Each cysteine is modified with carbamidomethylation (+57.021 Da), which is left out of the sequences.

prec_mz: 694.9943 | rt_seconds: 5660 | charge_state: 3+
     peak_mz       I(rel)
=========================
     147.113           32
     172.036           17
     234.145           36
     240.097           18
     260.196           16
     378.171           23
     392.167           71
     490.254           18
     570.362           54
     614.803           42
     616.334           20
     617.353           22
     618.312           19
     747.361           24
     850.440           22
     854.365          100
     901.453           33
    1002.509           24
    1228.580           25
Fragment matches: {"147.113": "y1 +K", "234.145": "y2 +S", "490.254": "y4 +QQ", "618.312": "y5 +Q", "747.361": "y6 +E", "616.334": "b5", "850.440": "b7 +FS"}
Putative IDs: {"NKYPIFSNEDQEQQQSK": "90%"}
Modifications: none; Calculated mass: 2081.9654 Da; Precursor mass error: -2.1 ppm; Explained intensity: 28%; Bonds covered: 7 of 16

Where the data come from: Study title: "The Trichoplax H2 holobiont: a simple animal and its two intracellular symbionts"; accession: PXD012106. This one is from Trichoplax sp. H2. Digestion protease: trypsin. The spectra come from Q Exactive, and fragmentation was by HCD.